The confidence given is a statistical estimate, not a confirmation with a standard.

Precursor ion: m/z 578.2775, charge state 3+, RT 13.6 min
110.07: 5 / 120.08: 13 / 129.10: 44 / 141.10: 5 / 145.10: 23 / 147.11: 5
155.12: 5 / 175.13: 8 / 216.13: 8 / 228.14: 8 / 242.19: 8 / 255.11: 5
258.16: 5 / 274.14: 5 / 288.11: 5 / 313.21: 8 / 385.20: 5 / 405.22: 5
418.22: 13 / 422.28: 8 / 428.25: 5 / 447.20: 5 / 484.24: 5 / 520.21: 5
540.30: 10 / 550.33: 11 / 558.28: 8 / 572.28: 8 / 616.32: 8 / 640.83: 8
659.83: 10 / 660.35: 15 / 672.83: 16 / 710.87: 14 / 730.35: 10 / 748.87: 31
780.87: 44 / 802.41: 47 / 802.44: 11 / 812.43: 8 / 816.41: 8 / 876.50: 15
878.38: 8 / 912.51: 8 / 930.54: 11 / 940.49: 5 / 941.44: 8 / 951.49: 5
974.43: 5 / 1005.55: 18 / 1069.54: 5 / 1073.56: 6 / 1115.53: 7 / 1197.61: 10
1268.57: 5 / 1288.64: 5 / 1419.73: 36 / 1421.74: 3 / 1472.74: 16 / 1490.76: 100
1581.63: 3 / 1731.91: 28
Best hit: TATDFQEKM[+15.9949]DQFKK, 99%
Mods: oxidation on M9
Formula: C75H117N19O26S
Calculated monoisotopic mass: 1731.8138 Da
Precursor mass error: -1.8 ppm
Share of listed intensity explained: 25%
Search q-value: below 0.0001
Neutral mass: 1731.811 Da
Fragment ions: {"120.08": "F immonium", "129.10": "y(1)-H2O", "147.11": "y(1)", "274.14": "b(3)", "422.28": "y(3)", "550.33": "y(4)", "572.28": "precursor-H2O 3+", "640.83": "y(10)-CH4SO 2+", "672.83": "y(10) 2+", "730.35": "y(11) 2+", "780.87": "y(12) 2+", "816.41": "y(13) 2+", "940.49": "y(7)", "1069.54": "y(8)", "1197.61": "y(9)"}

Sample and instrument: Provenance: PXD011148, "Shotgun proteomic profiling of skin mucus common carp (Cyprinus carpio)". Species of origin: Cyprinus carpio. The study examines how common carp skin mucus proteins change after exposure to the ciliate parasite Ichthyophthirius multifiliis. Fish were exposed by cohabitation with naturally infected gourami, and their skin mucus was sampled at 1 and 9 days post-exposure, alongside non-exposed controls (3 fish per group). Experimental condition: material: skin mucus; treatment: non-exposed control; group: non-exposed control. Peptides were generated by digestion with trypsin. Instrument used: TripleTOF 5600.